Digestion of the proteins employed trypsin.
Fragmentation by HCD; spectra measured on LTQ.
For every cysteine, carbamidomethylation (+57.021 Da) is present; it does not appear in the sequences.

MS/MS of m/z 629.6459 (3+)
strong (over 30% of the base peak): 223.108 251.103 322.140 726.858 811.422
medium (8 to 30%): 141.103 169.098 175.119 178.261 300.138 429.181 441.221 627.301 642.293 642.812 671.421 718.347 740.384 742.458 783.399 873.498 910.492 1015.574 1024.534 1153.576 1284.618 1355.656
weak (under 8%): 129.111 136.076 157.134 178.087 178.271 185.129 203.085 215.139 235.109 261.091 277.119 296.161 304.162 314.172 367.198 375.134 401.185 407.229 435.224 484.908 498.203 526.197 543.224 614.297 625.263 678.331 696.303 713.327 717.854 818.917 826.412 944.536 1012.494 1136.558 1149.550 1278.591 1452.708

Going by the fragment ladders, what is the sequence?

Precursor m/z 629.6459, charge 3+, neutral mass 1885.916 Da.

The y ladder begins at 19.018 (water plus a proton) and is read from the C-terminus:
y1 175.119: +156.101 = R
y2 304.162: +129.043 = E
y3 441.221: +137.059 = H
y4 627.301: +186.080 = W
y5 740.384: +113.083 = L/I
y6 811.422: +71.038 = A
y7 910.492: +99.070 = V
y8 1024.534: +114.042 = N
y9 1153.576: +129.042 = E
y10 1284.618: +131.042 = M
y11 1355.656: +71.038 = A
y12 1452.708: +97.052 = P
Delta mass, final y ion to intact peptide (MH+): 434.22 = a stretch that the mass alone does not identify

In the b series, reading runs from the N-terminus and begins at a proton (1.007):
b2 251.103: +250.096 = a gap that fits S + Y (order open)
b3 322.140: +71.037 = A
b4 435.224: +113.084 = L/I

Result: (250.096 Da)ALPAMENVALWHER, incomplete where a mass is shown. Leu and Ile weigh the same, so both are written L.

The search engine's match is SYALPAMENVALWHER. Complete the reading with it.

- SY: calculated 250.095, observed 250.096
Total: 1885.915 Da calculated, 1885.916 Da from the precursor.

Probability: 99%
Fragment annotation: 223.108 (a2) | 322.140 (b3) | 726.858 (y12^2) | 251.103 (b2) | 811.422 (y6) | 1024.534 (y8) | 627.301 (y4) | 1153.576 (y9) | 169.098 (internal PA) | 1284.618 (y10) | 441.221 (y3) | 740.384 (y5) | 910.492 (y7) | 429.181 (internal PAME) | 642.812 (y10^2) | 1355.656 (y11) | 783.399 (y13^2) | 141.103 (internal PA-CO) | 718.347 (y12-NH3^2) | 300.138 (internal PAM) | 642.293 (internal PAMENV) | 175.119 (y1) | 543.224 (internal PAMEN) | 678.331 (y11^2) | 136.076 (imm(Y)) | 304.162 (y2) | 1452.708 (y12) | 157.134 (internal AL-CO) | 435.224 (b4) | 717.854 (y12-H2O^2) | 261.091 (internal ME) | 407.229 (a4) | 235.109 (internal YA) | 818.917 (y14^2) | 1136.558 (y9-NH3) | 375.134 (internal MEN) | 185.129 (internal AL) | 203.085 (internal AM)